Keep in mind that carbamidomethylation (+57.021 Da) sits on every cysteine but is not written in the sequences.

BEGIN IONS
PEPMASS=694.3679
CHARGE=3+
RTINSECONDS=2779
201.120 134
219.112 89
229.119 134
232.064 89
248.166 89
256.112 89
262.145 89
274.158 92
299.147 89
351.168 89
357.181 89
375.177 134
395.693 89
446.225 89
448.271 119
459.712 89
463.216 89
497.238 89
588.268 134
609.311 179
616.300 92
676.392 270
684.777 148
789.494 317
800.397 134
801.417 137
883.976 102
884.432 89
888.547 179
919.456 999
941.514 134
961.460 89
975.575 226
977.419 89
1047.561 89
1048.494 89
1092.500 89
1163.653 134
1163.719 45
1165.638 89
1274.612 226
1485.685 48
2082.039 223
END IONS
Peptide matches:
#1 LSGGHSLHETSSVLVETVTK 0.90
PTMs: none | Molecular formula: C89H149N25O32 | Calculated mass: 2080.0800 Da | Explained intensity: 25% | Bonds covered: 7 of 19
What each peak is: [(201.12, "b2"), (448.27, "y4"), (588.27, "b12-H2O^2"), (676.39, "y6"), (883.98, "y16^2"), (888.55, "y8"), (975.58, "y9"), (1163.65, "y11"), (1274.61, "b13-H2O")]

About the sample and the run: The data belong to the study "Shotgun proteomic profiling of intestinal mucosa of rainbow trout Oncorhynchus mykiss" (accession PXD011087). The sample was sourced from Oncorhynchus mykiss. Posterior intestinal mucosa scraped, pooled from 3 fish, lysed in urea/thiourea/CHAPS buffer, FASP digestion with trypsin/Lys-C, iRT peptides spiked; microflow C18 LC on TripleTOF 5600+, information-dependent acquisition (Top-40) for library, SWATH for quantification. Recorded for this sample: material: posterior intestinal mucosa; treatment: mock exposure (sterile tryptic soya broth); time: 3 days post exposure; extract: FASP tryptic digest. Proteolytic enzyme: trypsin. Acquisition instrument: TripleTOF 5600.